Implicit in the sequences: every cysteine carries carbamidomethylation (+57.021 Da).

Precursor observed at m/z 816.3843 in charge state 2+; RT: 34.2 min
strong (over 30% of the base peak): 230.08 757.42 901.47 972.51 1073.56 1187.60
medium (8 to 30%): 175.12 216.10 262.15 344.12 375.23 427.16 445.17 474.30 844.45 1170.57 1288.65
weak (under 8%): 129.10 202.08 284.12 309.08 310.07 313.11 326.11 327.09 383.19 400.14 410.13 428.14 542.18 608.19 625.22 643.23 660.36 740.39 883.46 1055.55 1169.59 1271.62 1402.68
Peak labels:
175.12	y1
202.08	a2
216.10	internal-NT
230.08	b2
262.15	y2
284.12	internal-PGE
326.11	b3-H2O
327.09	b3-NH3
344.12	b3
375.23	y3
383.19	internal-PGEV
427.16	b4-H2O
428.14	b4-NH3
445.17	b4
474.30	y4
542.18	b5-NH3
643.23	b6-NH3
660.36	y6
740.39	y7-NH3
757.42	y7
844.45	y8
883.46	y9-H2O
901.47	y9
972.51	y10
1055.55	y11-H2O
1073.56	y11
1169.59	y12-H2O
1170.57	y12-NH3
1187.60	y12
1271.62	y13-NH3
1288.65	y13
1402.68	y14
ID: NDNTNTAGSPGEVLSR
P(correct): 99%
Competing matches: -
Mods: none
Monoisotopic mass: 1630.7547 Da
Matched intensity: 94%
Source protein: Transformation/transcription domain-associated protein (TRRAP, Q9Y4A5)
Protein's organism: Homo sapiens
Neutral mass: 1630.754 Da

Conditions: Sample source (organism): Homo sapiens. Sample conditions: clinical group: histologically normal; time: adult; material: B cells; extract: basic reversed-phase peptide fractionation; method: basic reversed-phase fractionation, LTQ Orbitrap Elite; fraction: 18. The fragmentation method was HCD.